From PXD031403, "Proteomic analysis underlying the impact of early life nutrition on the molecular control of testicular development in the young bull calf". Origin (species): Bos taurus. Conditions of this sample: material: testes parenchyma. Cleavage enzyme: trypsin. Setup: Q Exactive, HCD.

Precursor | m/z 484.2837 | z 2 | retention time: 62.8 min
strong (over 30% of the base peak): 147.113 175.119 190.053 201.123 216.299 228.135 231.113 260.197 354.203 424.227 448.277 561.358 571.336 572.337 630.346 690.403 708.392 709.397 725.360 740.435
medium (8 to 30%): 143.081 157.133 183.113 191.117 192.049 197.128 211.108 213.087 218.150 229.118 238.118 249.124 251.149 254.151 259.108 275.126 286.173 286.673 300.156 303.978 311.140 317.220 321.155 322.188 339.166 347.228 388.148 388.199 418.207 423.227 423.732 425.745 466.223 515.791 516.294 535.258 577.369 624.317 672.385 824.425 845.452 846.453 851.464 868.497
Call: VQYFLVAK (confidence 0.99)
Modified residues: none
Elemental formula: C48H74N10O11
Precursor error: -1.0 ppm
Intensity explained: 16%
Protein: Laforin (EPM2A, A5PK37)
Location: 292-299
Residues the ladder does not order: F4-L5
What each peak is: 147.113: y1, 201.123: y2-NH3, 211.108: b2-NH3, 218.150: y2, 228.135: b2, 317.220: y3, 577.369: y5, 740.435: y6, 851.464: y7-NH3, 868.497: y7